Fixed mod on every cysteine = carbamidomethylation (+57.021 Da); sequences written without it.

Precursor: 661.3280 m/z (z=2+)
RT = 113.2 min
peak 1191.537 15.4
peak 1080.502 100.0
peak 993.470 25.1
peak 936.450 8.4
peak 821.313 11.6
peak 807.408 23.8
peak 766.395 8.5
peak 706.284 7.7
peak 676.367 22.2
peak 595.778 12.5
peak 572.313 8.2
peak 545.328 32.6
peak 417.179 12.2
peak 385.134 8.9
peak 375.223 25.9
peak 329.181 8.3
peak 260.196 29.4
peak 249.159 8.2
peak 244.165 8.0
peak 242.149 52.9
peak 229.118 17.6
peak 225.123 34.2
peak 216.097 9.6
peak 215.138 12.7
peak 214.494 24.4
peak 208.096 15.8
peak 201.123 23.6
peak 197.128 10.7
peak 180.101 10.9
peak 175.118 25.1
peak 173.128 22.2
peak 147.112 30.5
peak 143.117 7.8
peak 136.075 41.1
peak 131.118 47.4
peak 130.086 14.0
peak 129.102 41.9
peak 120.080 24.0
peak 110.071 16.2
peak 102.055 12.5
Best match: LQSGEMMGLDLK (confidence 99%)
PTMs: none; Elemental formula: C55H96N14O19S2; Mass error: -0.2 ppm; Bond coverage: 9 of 11; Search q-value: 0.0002; Neutral mass: 1320.641 Da
Annotation: 102.055: imm. E, 129.102: y1-H2O, 130.086: y1-NH3, 147.112: y1, 201.123: internal-LD-CO, 216.097: internal-QS, 225.123: b2-NH3, 229.118: internal-LD, 242.149: b2, 260.196: y2, 329.181: b3, 375.223: y3, 417.179: internal-MGLD, 545.328: y5, 595.778: y11-H2O^2+, 676.367: y6, 807.408: y7, 936.450: y8, 993.470: y9, 1080.502: y10, 1191.537: y11-NH3

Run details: Sample details: organism: microbial mat metagenome (Epsilon- and Gammaproteobacteria); material: filamentous microbial biofilm; setting: shallow-water marine gas vent, about 3 m depth; extract: total protein, Laemmli buffer and urea, in-gel trypsin digest; method: label-free nanoLC-MS/MS, C18, Q Exactive HF, data-dependent acquisition. Protease used: trypsin.